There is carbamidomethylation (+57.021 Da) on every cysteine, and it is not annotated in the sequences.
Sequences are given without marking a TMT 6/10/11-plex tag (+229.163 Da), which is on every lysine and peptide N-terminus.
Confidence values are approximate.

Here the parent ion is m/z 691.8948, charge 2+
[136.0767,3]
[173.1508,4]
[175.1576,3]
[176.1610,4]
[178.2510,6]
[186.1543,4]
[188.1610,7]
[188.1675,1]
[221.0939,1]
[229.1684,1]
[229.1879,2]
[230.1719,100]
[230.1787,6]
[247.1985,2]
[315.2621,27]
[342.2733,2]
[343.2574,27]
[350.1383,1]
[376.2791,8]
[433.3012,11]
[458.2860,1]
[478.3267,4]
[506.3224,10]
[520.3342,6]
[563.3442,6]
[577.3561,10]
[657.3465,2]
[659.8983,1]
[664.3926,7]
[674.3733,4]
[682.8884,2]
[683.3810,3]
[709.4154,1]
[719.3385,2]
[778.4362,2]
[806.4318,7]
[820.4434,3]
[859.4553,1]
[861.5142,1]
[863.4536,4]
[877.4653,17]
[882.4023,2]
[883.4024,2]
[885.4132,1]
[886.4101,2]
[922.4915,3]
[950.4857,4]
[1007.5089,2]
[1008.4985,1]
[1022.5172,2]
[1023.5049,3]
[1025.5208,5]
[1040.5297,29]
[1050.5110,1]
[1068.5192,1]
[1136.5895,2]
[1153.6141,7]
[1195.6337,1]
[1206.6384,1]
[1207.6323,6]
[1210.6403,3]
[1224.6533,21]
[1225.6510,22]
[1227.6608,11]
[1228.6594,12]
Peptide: IYGENGSGK (99%)
Mods: only the fixed ones | Theoretical neutral mass: 1381.7607 Da | Error: +10.4 ppm | Matched intensity: 65% | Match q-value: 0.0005 | Species: Desulfitobacterium hafniense | Neutral mass: 1381.775 Da | Peptide ends: one end was not made by the enzyme
Fragment ions: 136.0767: Imm-Y, 221.0939: int(YG), 230.1719: intact tag, 315.2621: a1, 343.2574: b1, 350.1383: int(YGE), 376.2791: y1, 433.3012: y2, 478.3267: a2, 506.3224: b2, 520.3342: y3, 563.3442: b3, 577.3561: y4, 674.3733: b4-18, 682.8884: p-18^2, 683.3810: p-17^2, 778.4362: a5, 806.4318: b5, 820.4434: y6, 859.4553: y7-18, 863.4536: b6, 877.4653: y7, 922.4915: a7, 950.4857: b7, 1007.5089: b8, 1022.5172: y8-18, 1023.5049: y8-17, 1040.5297: y8

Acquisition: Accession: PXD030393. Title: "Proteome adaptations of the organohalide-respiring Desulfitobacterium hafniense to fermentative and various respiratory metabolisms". The sample is from Desulfitobacterium hafniense DCB-2. Sample details: strain: DCB-2; material: cells; extract: OFF-Gel peptide fraction; fraction: 07. Protease used: trypsin. Spectra were recorded on Orbitrap Fusion Lumos using HCD fragmentation.